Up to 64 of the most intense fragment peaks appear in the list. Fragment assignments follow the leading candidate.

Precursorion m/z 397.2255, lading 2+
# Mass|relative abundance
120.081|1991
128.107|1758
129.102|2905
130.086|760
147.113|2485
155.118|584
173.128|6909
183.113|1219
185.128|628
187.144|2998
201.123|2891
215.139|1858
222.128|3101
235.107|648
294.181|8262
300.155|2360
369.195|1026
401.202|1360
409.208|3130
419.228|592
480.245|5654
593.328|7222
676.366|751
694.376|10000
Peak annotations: y6 694.376 | y2 294.181 | y5 593.328 | a2 173.128 | y4 480.245 | y3 409.208 | TL-CO internal 187.144 | y1-H2O 129.102 | b2 201.123 | y1 147.113 | LAD internal 300.155 | Imm-F 120.081 | TL internal 215.139 | TLAD internal 401.202 | b2-H2O 183.113 | y1-NH3 130.086 | y6-H2O 676.366 | LA internal 185.128
Top hit: VTLADFK - 0.99
PTMs: none; Elemental formula: C37H60N8O11; Share of listed intensity explained: 89%

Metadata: Sample species: Homo sapiens. The study maps phosphorylation of human DVL3 induced by eight kinases (CK1ε, NEK2, PLK1, CK2α, RIPK4, PKCδ, TTBK2, Aurora A) to link phospho-signatures to function. FLAG-DVL3 was overexpressed in HEK293T cells alone (two controls per experiment) or with one kinase in three independent experiments. Immunoprecipitated DVL3 was analysed both unenriched (site occupancy) and after TiO2 phosphopeptide enrichment. Recorded for this sample: strain: HEK293T; material: cells, anti-FLAG immunoprecipitate (DVL3 gel band); genotype: FLAG-DVL3 overexpression; treatment: TTBK2 co-expression; extract: unenriched digest. Peptides were produced with trypsin as the protease. Fragmentation by HCD; spectra measured on LTQ Orbitrap Elite.